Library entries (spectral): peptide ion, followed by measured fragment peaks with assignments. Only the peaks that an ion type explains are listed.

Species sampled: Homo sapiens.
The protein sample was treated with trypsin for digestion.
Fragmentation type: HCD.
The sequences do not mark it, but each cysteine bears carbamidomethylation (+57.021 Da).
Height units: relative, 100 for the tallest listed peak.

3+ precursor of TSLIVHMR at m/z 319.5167
[110.072,33] imm H
[161.092,24] a2
[173.128,52] internal SL-CO
[175.119,19] y1
[183.113,3] internal SL-H2O
[185.165,10] internal IV-CO
[189.087,6] b2
[199.181,24] internal LI-CO
[201.124,24] internal SL
[213.160,4] internal IV
[222.113,23] y3 2+
[227.176,8] internal LI
[237.135,7] internal VH
[256.823,3] y6 3+
[271.647,15] y4 2+
[289.133,2] y2-NH3
[306.158,13] y2
[314.207,3] internal SLI
[328.189,25] y5 2+
[384.730,13] y6 2+
[426.193,2] y3-NH3
[428.246,8] y7 2+
[443.219,62] y3
[525.259,3] y4-NH3
[542.287,100] y4
[638.340,2] y5-NH3
[655.371,57] y5
Confidence: 99%